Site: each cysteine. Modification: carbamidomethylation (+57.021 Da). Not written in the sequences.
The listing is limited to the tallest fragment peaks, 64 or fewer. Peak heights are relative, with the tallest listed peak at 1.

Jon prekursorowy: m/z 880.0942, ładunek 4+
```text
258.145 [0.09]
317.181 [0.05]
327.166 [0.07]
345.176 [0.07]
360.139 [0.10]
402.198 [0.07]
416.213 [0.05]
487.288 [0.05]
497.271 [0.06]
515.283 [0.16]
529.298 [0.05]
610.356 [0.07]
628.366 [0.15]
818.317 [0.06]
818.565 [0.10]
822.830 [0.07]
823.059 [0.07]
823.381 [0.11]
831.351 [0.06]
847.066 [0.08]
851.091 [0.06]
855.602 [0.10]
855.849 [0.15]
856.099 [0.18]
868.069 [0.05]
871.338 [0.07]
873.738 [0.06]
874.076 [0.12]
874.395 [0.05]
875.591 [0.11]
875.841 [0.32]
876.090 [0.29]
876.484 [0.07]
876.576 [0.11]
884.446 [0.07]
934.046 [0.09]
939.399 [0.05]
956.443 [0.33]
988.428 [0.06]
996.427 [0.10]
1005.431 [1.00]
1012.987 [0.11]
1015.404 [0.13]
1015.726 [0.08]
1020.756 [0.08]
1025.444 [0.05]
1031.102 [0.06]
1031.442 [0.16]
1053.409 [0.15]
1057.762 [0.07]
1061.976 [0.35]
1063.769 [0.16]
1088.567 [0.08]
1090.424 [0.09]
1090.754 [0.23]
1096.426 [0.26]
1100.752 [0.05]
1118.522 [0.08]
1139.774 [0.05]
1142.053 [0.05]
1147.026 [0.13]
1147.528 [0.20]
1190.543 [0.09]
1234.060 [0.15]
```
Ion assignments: 876.484 is y8, 1088.567 is y10, 934.046 is y23^3, 1053.409 is y26^3, 1096.426 is y27^3, 360.139 is b3, 1100.752 is b27^3, 831.351 is y14-H2O^2, 855.602 is p-H3PO4^4, 875.591 is p-H2O^4, 875.841 is p-NH3^4, 855.849 is p-H3PO4^4 isotope, 856.099 is p-H3PO4^4 2nd isotope, 876.090 is p-NH3^4 isotope
Best candidate: TEEDENDDEDHEHKDDKT(+79.97)S(+79.97)PDSIVMVEAK [55%]

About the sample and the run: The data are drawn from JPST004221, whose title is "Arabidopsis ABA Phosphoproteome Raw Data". The sample was prepared from Arabidopsis thaliana. Sample conditions: strain: Col-0; genotype: wild type; material: root; treatment: abscisic acid (ABA); dose: 50 µM; time: 0 min; extract: phosphopeptide enrichment (HAMMOC). Enzyme: trypsin. Recorded with HCD fragmentation (instrument: Q Exactive).